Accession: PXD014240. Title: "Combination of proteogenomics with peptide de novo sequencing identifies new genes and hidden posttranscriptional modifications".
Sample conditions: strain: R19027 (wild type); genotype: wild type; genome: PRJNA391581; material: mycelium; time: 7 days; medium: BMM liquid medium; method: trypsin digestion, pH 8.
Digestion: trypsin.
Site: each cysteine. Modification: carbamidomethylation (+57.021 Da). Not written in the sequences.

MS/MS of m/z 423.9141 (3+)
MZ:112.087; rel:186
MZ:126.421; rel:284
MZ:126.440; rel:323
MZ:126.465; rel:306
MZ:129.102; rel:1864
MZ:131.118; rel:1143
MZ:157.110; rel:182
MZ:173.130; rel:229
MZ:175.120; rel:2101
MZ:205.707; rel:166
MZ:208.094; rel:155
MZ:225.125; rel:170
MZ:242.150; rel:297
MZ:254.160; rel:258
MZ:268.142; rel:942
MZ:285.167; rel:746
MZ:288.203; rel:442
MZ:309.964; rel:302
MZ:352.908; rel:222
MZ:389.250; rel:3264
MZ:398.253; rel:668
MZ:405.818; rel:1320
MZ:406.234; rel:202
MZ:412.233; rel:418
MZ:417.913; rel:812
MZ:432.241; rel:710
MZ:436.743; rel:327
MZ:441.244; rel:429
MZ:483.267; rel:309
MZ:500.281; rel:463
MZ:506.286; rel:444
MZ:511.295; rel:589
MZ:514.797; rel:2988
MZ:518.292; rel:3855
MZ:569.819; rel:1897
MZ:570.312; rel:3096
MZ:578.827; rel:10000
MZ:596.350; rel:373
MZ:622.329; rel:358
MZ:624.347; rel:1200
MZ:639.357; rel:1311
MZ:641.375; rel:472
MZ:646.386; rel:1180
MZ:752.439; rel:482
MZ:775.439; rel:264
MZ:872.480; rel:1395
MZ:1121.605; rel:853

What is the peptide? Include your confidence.
LQRPEKETIR
Confidence in the match: 99%
Close rivals: none close

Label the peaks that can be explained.
* 175.12 = y1
* 288.20 = y2
* 389.25 = y3
* 518.29 = y4
* 646.39 = y5
* 775.44 = y6
* 872.48 = y7
* 436.74 = y7++
* 514.80 = y8++
* 578.83 = y9++
* 242.15 = b2
* 398.25 = b3
* 624.35 = b5
* 752.44 = b6
* 441.24 = b7++
* 157.11 = y1-H2O
* 500.28 = y4-H2O
* 506.29 = y8-NH3++
* 569.82 = y9-H2O++
* 570.31 = y9-NH3++
* 225.13 = b2-NH3
* 432.24 = b7-H2O++
* 596.35 = a5
* 417.91 = precursor-H2O+++
* 254.16 = internal RP
* 285.17 = internal QR
* 511.30 = internal RPEK
* 112.09 = immonium R-NH3